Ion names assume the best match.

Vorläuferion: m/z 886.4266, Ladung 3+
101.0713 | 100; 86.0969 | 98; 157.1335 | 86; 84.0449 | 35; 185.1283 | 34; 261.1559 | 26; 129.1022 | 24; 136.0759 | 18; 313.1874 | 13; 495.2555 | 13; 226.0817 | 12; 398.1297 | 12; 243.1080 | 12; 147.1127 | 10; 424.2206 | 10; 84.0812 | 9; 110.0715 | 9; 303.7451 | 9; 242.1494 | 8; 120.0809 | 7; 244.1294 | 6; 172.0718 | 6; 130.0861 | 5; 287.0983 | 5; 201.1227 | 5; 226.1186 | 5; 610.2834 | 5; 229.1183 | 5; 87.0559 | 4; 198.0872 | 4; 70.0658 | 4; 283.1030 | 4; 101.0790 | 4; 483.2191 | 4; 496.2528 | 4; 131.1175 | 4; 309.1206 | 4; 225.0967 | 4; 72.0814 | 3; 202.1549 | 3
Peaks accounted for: y1 = 147.11, y2 = 261.16, y3 = 424.22, y4 = 495.26, y5 = 610.28, b2 = 185.13, b3 = 313.19, y1-H2O = 129.10, y1-NH3 = 130.09, y2-NH3 = 244.13, a2 = 157.13, int. NG = 172.07, int. DI-CO = 201.12, int. DI = 229.12, int. LQ = 242.15, int. QN = 243.11, int. NGD = 287.10, imm Q-NH3 = 84.04, imm K-NH3 = 84.08, imm L/I = 86.10, imm N = 87.06, imm Q = 101.07, imm H = 110.07, imm F = 120.08, imm Y = 136.08
Peptide candidates:
1. ALQNGDIDLNSFQHYAFLDAYNK	0.90
Theoretical neutral mass: 2656.2558 Da
Error: +0.8 ppm
Share of listed intensity explained: 88%
Backbone bonds with an ion: 7 of 22
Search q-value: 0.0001
Protein: Lipoprotein (FTRO_0060630, A0A3F3H418)
Residues: 79-101
Species: Fructobacillus tropaeoli
Order taken from the database: A1-L2, N4-L18

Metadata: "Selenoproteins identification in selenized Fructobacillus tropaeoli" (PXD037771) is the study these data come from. Organism(s): Fructobacillus tropaeoli. Conditions of this sample: strain: CRL 2034; material: cell-free extract; medium: MRSf; time: 24 h growth; extract: size-exclusion chromatography selenium peak fraction, trypsin digest. Enzyme used for proteolysis: trypsin. Fragmentation by HCD; spectra measured on Q Exactive HF.